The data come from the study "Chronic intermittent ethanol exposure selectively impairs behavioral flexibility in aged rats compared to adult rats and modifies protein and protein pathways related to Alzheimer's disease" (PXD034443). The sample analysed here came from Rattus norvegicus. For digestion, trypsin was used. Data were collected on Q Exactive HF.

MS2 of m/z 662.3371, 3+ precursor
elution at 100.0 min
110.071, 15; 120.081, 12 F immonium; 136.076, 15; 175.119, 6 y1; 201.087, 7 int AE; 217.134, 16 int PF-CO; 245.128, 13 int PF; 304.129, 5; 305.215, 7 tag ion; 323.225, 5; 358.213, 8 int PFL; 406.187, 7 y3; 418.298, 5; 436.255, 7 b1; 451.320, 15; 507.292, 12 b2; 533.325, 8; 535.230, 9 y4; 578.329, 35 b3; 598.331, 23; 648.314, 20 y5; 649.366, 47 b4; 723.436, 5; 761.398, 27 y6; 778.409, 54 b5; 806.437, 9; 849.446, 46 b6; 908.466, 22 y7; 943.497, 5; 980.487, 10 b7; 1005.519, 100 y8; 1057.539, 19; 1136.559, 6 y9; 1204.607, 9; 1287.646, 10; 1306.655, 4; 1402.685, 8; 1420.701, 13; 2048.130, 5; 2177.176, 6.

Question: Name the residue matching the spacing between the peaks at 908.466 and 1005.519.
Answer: The residue mass of proline (P) is 97.053, which matches the gap of 97.053.

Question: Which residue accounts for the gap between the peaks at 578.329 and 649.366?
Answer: Difference 71.037, in line with alanine (A) (residue mass 71.037).

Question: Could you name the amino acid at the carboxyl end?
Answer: R, that is, arginine.

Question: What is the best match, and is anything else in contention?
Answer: [TMTpro]-MAAAEAMPFLLEC[Carbamidomethyl]AR
Match probability: 99%

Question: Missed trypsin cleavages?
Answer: The peptide contains none.